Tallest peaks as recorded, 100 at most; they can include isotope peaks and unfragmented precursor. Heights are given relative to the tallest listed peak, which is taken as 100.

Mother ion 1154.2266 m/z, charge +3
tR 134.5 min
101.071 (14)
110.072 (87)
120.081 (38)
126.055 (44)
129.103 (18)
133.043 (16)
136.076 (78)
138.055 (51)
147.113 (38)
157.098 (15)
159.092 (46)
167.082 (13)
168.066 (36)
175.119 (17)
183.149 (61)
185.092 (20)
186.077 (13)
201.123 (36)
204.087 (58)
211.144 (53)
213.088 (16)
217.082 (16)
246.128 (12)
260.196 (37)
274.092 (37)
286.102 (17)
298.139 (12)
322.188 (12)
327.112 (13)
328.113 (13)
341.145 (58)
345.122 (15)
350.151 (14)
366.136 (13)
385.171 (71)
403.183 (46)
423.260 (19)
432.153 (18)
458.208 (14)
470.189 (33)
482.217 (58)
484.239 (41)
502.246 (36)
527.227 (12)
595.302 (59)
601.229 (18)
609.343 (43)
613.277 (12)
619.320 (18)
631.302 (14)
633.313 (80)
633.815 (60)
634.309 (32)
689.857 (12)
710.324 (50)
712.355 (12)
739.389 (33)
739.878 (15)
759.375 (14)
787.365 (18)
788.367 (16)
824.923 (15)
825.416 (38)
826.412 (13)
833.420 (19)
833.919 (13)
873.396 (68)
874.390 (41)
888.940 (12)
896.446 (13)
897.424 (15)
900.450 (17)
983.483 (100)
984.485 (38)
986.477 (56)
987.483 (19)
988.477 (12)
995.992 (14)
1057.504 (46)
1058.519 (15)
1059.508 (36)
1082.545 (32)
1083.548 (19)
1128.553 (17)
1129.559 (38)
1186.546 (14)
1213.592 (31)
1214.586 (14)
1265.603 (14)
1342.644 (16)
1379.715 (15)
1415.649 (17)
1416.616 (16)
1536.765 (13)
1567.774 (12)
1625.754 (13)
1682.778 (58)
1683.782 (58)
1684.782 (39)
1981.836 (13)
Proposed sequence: LPKCSLEMIDHIVGNQPDQEMVSASEWYLK
Assignment confidence: very strong
Modified residues: none | Chemical formula: C152H238N38O48S3 | Calculated monoisotopic mass: 3459.6513 Da | Matched intensity: 39% | Bonds covered: 14 of 29 | Observed mass: 3459.658 Da
Explained peaks: y1 at 147.113, y2 at 260.196, y3 at 423.260, y4 at 609.343, y6 at 825.416, y7 at 896.446, y8 at 983.483, y9 at 1082.545, y10 at 1213.592, y11 at 1342.644, y14 at 1682.778, y28^2+ at 1625.754, b2 at 211.144, b11^2+ at 634.309, b18^2+ at 995.992, y1-H2O at 129.103, a2 at 183.149, int QPD at 341.145, int PDQE at 470.189, int PDQEM at 601.229, Imm-Q at 101.071, Imm-H at 110.072, Imm-Y at 136.076, Imm-W at 159.092, y6 M+1 at 826.412, y8 M+1 at 984.485, y9 M+1 at 1083.548, y10 M+1 at 1214.586, y14 M+1 at 1683.782, y14 M+2 at 1684.782

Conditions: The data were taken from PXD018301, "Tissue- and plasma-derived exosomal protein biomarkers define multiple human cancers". Organisms in this study: Homo sapiens and Mus musculus. The study profiles the proteome of exosomes and exomeres from cancer cell lines, tissue explants, plasma and other bodily fluids to find pan-exosome markers and cancer-specific exosomal protein biomarkers. Sample conditions: material: exosomes from cell culture supernatant; extract: sequential ultracentrifugation, tryptic digest. Proteolysis: trypsin. Acquired with HCD fragmentation.